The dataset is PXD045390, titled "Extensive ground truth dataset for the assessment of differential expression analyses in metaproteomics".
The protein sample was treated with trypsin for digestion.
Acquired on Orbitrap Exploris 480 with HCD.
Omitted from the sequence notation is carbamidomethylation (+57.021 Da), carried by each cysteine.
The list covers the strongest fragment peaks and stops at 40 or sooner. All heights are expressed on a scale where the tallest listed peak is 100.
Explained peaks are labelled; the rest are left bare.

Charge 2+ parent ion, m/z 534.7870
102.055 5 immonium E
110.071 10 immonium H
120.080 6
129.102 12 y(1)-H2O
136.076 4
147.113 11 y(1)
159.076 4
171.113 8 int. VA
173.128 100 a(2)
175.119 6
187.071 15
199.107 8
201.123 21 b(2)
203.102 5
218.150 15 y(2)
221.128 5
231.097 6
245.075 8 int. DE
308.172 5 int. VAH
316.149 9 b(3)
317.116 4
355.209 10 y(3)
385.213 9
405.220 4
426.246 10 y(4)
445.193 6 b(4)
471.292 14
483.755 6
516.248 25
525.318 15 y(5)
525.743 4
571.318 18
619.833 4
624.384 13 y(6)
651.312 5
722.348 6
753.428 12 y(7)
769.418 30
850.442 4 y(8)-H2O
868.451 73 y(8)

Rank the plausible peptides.
- SIDEVVAHAK	99%